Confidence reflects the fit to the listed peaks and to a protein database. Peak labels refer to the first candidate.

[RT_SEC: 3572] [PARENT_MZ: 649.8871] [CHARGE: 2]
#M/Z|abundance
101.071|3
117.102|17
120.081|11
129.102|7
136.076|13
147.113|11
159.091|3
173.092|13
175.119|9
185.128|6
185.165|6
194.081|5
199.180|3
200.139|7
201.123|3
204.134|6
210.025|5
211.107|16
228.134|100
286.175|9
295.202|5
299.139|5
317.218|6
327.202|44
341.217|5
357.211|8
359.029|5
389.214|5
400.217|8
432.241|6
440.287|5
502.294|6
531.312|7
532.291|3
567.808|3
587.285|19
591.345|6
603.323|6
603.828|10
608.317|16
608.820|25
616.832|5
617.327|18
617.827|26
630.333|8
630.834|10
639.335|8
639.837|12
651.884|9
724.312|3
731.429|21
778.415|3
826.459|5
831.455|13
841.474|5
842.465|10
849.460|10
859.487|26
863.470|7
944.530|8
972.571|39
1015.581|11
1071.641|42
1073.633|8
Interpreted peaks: Imm-Q at 101.071 | y1-H2O at 129.102 | y1 at 147.113 | a2 at 200.139 | internal-TV at 201.123 | b2-NH3 at 211.107 | b2 at 228.134 | y3 at 317.218 | b3 at 327.202 | internal-QVI at 341.217 | y7-H2O^2 at 357.211 | y4 at 432.241 | b4 at 440.287 | y5 at 531.312 | y11-H2O^2 at 591.345 | y7 at 731.429 | y8-H2O at 841.474 | y8-NH3 at 842.465 | y8 at 859.487 | y9 at 972.571 | y10 at 1071.641
Candidates, best first:
#1 VQVIQTVVDAVK: 99%
PTMs: none; Elemental formula: C58H103N15O18; Calculated monoisotopic mass: 1297.7606 Da; Precursor error: -0.7 ppm; Explained intensity: 49%; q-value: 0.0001; Protein: Slr1363 protein (slr1363, P73537); Location: 480-491; Observed mass: 1297.760 Da

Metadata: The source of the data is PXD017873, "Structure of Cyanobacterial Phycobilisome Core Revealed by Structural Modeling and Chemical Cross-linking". The biological material was derived from Synechocystis sp. PCC 6803 substr. GT-S. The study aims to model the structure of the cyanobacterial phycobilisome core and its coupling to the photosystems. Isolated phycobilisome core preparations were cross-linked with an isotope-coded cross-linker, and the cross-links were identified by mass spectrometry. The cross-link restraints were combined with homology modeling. Conditions of this sample: treatment: BS3 chemical cross-linking. Cleavage enzyme: trypsin. MS instrument: Q Exactive HF.